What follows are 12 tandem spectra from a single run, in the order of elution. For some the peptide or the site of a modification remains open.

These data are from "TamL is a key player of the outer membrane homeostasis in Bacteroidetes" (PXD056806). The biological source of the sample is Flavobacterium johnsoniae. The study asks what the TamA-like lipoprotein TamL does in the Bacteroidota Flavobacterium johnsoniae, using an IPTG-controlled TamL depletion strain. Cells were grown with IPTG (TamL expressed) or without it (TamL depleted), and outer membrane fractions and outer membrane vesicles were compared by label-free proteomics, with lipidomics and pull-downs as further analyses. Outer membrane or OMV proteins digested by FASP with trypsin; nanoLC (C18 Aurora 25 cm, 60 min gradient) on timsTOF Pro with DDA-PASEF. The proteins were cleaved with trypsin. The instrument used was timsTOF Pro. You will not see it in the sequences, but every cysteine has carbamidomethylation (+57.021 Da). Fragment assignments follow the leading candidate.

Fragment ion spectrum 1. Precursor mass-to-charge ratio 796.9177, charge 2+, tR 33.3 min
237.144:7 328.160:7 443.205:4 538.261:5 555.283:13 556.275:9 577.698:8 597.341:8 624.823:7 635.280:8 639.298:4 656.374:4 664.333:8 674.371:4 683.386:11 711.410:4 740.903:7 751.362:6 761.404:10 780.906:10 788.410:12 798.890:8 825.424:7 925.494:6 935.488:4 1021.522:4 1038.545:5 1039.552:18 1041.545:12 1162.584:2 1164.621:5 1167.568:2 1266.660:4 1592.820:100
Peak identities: y(5) at 597.341; y(7) at 825.424; b(3) at 328.160; b(5) at 555.283; y(11)-NH3^2+ at 624.823; b(5)-NH3 at 538.261; b(7)-NH3 at 751.362; prec at 1592.820
ID: NNVNINVNNSVHVR
Reliability: 90%
Alternative assignments: -
Formula: C65H109N25O22 | Bonds covered: 4 of 13

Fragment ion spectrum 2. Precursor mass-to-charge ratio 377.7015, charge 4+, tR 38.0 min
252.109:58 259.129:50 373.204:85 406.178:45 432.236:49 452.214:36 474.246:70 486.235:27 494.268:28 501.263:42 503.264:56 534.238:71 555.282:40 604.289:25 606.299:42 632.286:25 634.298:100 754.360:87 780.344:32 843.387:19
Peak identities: prec-H2O^4+ at 373.204; prec^3+ at 503.264
ID: MQKVEIDEKLM[+15.9949]K
Reliability: 40%
Alternative assignments: M[+15.9949]QKVEIDEKLMK (20%)
The doubt is over which residue is modified.

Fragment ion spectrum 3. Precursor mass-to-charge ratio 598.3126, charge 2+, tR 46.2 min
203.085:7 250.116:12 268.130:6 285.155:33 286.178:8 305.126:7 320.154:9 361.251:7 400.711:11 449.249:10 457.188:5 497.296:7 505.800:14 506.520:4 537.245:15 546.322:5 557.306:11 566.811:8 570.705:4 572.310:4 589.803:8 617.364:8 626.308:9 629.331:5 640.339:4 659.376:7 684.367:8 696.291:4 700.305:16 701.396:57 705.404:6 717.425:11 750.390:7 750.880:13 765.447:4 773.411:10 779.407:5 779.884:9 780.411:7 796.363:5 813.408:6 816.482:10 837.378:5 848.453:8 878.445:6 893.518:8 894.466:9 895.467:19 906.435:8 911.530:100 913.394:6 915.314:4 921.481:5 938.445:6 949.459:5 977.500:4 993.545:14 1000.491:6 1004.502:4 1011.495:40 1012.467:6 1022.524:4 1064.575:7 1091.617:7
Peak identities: y(3) at 361.251; y(5) at 546.322; y(6) at 617.364; y(7) at 780.411; y(8) at 894.466; y(9) at 993.545; y(10) at 1064.575; b(2) at 203.085; prec-NH3^2+ at 589.803
ID: MAVNYANALTK
Reliability: 90%
Alternative assignments: -
Formula: C52H86N14O16S | Bonds covered: 7 of 10

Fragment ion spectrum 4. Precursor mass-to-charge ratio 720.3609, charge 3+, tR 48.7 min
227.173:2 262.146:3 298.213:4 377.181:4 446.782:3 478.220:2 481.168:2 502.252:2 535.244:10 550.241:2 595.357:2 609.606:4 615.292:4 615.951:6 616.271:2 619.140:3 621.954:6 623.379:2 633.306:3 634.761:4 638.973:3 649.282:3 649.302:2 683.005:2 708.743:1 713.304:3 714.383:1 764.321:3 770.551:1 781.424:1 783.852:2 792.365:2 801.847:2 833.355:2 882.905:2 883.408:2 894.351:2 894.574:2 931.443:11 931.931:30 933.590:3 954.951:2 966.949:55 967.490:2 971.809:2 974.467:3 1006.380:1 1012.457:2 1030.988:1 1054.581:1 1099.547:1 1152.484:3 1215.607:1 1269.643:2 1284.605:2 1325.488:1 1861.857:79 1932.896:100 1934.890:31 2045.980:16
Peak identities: y(3) at 377.181; y(4) at 478.220; y(5) at 535.244; y(6) at 649.282; y(7) at 764.321; y(11) at 1152.484; b(2) at 227.173; b(3) at 298.213; b(6) at 623.379; b(8)^2+ at 446.782
ID: LIAPVELRNGTTEDNGTDSR as its M+1 isotope
Reliability: 90%
Alternative assignments: -
Formula: C88H148N28O35 | Bonds covered: 10 of 19

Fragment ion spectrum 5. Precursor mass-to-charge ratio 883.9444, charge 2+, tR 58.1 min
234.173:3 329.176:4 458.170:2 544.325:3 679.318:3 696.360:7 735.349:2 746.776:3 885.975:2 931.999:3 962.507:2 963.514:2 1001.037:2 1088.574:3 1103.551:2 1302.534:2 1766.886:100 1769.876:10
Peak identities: y(5) at 544.325; y(10) at 1088.574; y(13)^2+ at 696.360; b(6) at 679.318; prec at 1766.886
ID: LFDTAMDTISQGGVRR
Reliability: 60%
Alternative assignments: -

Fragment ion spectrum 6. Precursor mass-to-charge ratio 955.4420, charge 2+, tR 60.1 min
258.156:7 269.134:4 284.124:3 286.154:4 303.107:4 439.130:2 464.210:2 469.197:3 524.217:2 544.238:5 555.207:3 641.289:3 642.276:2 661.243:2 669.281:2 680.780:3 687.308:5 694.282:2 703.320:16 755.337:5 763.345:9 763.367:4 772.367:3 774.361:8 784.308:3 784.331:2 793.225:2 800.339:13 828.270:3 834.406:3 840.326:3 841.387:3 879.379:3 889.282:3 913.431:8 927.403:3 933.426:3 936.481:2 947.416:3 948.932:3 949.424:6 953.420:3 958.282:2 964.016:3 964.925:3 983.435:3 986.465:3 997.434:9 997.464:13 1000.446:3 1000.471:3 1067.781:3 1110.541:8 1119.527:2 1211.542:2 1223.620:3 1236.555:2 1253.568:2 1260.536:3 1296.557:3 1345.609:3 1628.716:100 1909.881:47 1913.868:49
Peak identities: y(7) at 763.367; y(9) at 997.464; y(10) at 1110.541; y(11) at 1223.620; y(15)^2+ at 841.387; b(7) at 800.339; b(8) at 913.431; b(9) at 1000.446; b(5)-NH3 at 555.207; b(9)-NH3 at 983.435; prec at 1909.881
ID: VENNDDIISFNVSDNSK
Reliability: 90%
Alternative assignments: -
Formula: C79H124N22O33 | Bonds covered: 6 of 16

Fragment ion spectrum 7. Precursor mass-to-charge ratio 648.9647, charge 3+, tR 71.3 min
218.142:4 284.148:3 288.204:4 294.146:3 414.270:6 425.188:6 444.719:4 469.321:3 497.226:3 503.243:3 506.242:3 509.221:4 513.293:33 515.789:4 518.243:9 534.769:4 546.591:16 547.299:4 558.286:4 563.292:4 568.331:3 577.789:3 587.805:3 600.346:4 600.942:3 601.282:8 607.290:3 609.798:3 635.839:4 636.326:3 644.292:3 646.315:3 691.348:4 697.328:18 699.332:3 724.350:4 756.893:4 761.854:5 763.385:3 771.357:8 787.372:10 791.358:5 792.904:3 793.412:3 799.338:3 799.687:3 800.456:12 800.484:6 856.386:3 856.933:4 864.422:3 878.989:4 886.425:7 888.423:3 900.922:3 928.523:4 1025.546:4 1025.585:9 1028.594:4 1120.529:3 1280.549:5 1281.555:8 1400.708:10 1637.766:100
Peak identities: y(2) at 294.146; y(3) at 425.188; y(8) at 886.425; y(10) at 1120.529; y(11) at 1280.549; y(12)^2+ at 697.328; y(14) at 1637.766; y(14)^3+ at 546.591; y(15)^2+ at 900.922; y(13)-H2O^2+ at 761.854; int PFIC at 518.243; y(11) 13C at 1281.555
ID: GSYPFICSFPGHVAMM[+15.9949]K
Reliability: 80%
Alternative assignments: GSYPFICSFPGHVAM[+15.9949]MK (20%)
The doubt is over which residue is modified.

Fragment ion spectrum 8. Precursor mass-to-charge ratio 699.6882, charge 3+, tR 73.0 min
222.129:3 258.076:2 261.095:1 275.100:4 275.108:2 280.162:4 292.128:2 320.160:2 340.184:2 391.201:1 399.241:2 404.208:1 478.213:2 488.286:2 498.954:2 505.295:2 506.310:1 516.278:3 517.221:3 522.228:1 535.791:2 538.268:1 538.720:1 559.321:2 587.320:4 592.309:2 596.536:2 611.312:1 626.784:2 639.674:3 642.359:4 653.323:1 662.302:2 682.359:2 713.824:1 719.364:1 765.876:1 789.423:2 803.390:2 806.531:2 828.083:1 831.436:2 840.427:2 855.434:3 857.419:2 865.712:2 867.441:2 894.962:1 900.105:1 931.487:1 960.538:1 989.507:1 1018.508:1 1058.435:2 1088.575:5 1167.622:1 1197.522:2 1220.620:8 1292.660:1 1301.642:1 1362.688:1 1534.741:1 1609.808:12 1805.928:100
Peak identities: y(4) at 505.295; y(5) at 642.359; y(6) at 789.423; y(9) at 1088.575; y(14) at 1609.808; y(16) at 1805.928; b(2) at 292.128; y(9)-H2O^2+ at 535.791; y(16)-NH3^2+ at 894.962; b(2)-NH3 at 275.100; int TFA at 320.160; int TFAA at 391.201; int PVTFAA at 587.320
ID: YQPVTFAAMEGIFHTEKK
Reliability: 90%
Alternative assignments: -
Formula: C97H145N23O27S | Bonds covered: 6 of 17

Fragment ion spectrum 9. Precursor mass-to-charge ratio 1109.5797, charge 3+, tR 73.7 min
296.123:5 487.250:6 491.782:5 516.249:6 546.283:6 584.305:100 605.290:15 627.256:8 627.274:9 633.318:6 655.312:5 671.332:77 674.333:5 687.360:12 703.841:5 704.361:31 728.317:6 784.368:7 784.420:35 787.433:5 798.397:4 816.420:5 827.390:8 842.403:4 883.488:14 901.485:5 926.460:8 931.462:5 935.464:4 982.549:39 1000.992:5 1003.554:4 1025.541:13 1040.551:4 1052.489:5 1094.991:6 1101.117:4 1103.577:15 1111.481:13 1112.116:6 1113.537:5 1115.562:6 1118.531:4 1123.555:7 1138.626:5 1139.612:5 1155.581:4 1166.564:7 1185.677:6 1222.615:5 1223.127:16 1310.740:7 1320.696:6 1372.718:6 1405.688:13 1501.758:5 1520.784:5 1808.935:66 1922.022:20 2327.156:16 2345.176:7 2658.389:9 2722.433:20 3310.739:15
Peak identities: y(4) at 487.250; y(5) at 584.305; y(6) at 671.332; y(7) at 784.420; y(8) at 883.488; y(9) at 982.549; y(9)^2+ at 491.782; y(12) at 1310.740; y(17) at 1808.935; y(18) at 1922.022; y(27) at 2722.433; b(6) at 605.290; b(7) at 704.361; b(15) at 1405.688; b(24) at 2345.176; b(16)-NH3 at 1501.758; b(24)-H2O at 2327.156; prec-H2O^3+ at 1103.577; int PGNTEQ at 627.274
ID: GTSPYVVGANSTGTILPGNTEQTVVVISPPNEK
Reliability: 90%
Alternative assignments: -
Formula: C145H236N38O51 | Bonds covered: 11 of 32

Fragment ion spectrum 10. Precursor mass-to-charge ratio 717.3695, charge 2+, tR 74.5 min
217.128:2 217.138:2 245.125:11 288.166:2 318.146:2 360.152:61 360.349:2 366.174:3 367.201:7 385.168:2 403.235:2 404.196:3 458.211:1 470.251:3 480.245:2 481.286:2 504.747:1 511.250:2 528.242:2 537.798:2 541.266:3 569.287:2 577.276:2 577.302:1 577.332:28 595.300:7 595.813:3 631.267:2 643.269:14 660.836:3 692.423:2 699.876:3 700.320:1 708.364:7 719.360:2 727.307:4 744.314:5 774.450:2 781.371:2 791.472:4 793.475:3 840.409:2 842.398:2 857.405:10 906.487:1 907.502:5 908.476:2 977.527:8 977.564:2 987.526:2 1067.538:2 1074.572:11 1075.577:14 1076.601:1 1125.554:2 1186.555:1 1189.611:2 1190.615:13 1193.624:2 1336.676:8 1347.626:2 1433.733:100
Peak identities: y(4) at 577.332; y(8) at 1074.572; y(8)^2+ at 537.798; y(9) at 1189.611; y(9)^2+ at 595.300; b(3) at 360.152; b(7) at 857.405; a(2) at 217.138; prec-H2O^2+ at 708.364; prec at 1433.733; y(8) 13C at 1075.577
ID: IMDFVHNHKHR
Reliability: 70%
Alternative assignments: -

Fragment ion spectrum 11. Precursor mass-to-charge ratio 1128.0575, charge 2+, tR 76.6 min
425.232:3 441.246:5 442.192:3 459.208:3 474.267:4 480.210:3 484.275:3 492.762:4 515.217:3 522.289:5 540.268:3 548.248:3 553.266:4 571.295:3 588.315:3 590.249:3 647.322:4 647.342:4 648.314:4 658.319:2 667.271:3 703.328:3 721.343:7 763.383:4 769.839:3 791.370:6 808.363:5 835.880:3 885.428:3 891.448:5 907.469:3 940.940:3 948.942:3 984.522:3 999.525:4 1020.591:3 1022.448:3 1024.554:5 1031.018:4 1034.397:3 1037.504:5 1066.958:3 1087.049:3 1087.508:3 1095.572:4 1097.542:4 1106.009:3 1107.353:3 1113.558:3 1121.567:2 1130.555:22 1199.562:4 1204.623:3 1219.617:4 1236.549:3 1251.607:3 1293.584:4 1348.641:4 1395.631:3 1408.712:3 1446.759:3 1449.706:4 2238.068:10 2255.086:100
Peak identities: y(4) at 522.289; y(10) at 1219.617; y(11) at 1348.641; b(4) at 474.267; b(5) at 588.315; b(8) at 907.469; b(10) at 1199.562; b(5)-NH3 at 571.295; b(7)-NH3 at 791.370
ID: FIVNNGYVEYSYNGIDFIK
Reliability: 90%
Alternative assignments: -
Formula: C107H151N23O31 | Bonds covered: 6 of 18

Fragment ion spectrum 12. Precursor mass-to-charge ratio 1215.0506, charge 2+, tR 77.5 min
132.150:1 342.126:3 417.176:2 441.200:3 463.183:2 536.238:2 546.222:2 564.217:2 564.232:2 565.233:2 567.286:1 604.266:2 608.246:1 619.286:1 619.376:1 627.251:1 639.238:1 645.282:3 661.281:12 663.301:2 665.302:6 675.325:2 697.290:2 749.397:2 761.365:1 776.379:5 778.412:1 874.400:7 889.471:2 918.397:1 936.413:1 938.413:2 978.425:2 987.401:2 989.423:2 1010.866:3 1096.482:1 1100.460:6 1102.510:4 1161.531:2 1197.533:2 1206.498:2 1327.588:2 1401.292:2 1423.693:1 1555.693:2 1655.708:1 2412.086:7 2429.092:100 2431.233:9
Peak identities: y(5) at 604.266; y(6) at 661.281; y(8) at 874.400; y(9) at 989.423; y(10) at 1102.510; b(5) at 564.232; b(6) at 663.301; b(7) at 776.379; b(8) at 936.413; b(11) at 1327.588; b(13) at 1555.693; b(4)-H2O at 417.176; b(5)-H2O at 546.222; b(6)-H2O at 645.282; b(8)-H2O at 918.397; prec at 2429.092
ID: GFETEVLCYDILDNVGDENAR
Reliability: 90%
Alternative assignments: -
Formula: C103H157N27O39S | Bonds covered: 9 of 20